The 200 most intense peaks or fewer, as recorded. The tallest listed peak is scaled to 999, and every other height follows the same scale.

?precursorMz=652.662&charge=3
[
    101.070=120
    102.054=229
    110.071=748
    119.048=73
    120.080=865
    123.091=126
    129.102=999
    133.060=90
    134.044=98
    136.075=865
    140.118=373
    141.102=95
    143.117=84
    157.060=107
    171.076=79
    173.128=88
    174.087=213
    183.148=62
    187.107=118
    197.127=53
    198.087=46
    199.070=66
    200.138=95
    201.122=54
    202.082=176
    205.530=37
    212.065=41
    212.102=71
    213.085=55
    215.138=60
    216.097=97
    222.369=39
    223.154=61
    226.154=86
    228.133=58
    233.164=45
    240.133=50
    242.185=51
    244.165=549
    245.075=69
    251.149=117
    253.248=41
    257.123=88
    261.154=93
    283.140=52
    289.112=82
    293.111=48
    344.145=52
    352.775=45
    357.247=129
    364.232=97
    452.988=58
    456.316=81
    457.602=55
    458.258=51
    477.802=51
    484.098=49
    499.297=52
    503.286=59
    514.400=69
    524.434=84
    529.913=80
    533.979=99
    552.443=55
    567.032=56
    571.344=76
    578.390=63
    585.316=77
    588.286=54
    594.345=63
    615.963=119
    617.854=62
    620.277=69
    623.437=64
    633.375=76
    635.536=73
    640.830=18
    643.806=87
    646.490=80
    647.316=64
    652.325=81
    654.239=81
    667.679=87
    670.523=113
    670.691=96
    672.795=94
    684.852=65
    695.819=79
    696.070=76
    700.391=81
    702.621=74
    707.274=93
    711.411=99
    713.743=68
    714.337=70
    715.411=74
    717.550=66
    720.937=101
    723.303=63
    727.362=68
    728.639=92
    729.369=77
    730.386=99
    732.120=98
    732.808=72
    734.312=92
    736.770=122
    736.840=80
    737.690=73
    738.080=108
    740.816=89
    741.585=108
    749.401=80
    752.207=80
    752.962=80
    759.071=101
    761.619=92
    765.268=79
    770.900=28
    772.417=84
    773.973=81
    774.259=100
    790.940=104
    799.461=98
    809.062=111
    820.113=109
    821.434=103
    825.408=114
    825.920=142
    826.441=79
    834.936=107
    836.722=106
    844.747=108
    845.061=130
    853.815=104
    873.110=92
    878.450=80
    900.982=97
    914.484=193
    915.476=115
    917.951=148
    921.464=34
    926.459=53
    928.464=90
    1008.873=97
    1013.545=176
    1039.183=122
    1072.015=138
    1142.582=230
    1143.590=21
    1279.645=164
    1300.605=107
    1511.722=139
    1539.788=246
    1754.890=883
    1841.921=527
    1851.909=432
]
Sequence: NSSQFLHEVDVEDVLPK
Estimated confidence: 99%
Modified residues: none
Calculated monoisotopic mass: 1954.9636 Da
Matched intensity: 38%
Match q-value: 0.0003
Source protein: Nuclear factor of activated T-cells, cytoplasmic 1 (NFATC1, P98201)
Precursor neutral mass: 1954.964 Da
Peaks accounted for: 129.10 y_1-H2O, 1754.89 y_15, 120.08 imm(F), 110.07 imm(H), 244.17 y_2, 1841.92 y_16, 1539.79 y_13, 1142.58 y_10, 102.05 imm(E), 174.09 a_2, 914.48 y_8, 202.08 b_2, 1013.55 y_9, 1279.65 y_11, 825.92 y_14-NH3²⁺, 357.25 y_3, 101.07 imm(Q), 799.46 y_7, 226.15 y_2-H2O, 289.11 b_3, 456.32 y_4, 700.39 y_6, 571.34 y_5, 620.28 b_11-NH3²⁺, 344.15 int EVD, 921.46 y_16²⁺, 1143.59 y_10+i

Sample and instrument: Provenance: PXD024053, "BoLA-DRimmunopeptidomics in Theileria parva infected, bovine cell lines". Sample from Bos taurus. Immunopeptidomics of Theileria parva-infected bovine lymphocyte cell lines with defined BoLA genotypes, to identify parasite peptides presented by BoLA-I and BoLA-DR as candidate T-cell antigens. These runs hold BoLA-DR (ILA-21) eluted peptides from individual cell lines, split into pooled odd and even HPLC fractions. Data were acquired on peptides that had not been treated with a protease.